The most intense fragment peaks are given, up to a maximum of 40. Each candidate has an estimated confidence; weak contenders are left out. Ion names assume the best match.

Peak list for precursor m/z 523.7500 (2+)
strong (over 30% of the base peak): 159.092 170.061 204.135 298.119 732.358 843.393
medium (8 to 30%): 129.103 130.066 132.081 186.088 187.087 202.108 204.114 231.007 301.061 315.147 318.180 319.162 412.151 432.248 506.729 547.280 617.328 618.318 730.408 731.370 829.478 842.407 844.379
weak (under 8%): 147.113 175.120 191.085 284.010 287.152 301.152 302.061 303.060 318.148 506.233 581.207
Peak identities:
mz,ion
147.113,y1 +K
204.135,y2 +G
319.162,y3 +N(deam)
432.248,y4 +L
547.280,y5 +D
618.318,y6 +A
732.358,y7 +N
315.147,b2 +WQ
129.103,y1-H2O
301.152,y3-H2O
842.407,y8-H2O
843.393,y8-NH3
298.119,b2-NH3
287.152,a2
186.088,internal NA
159.092,imm(W)
Plausible peptides:
1. WQNADLN(deam)GK [98%]
Source protein: Insulin-degrading enzyme (IDE, P14735)
Position in protein: 513-521
Observed mass: 1045.485 Da

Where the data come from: Biological source: Homo sapiens. Peptides were generated by digestion with trypsin. These are HCD spectra.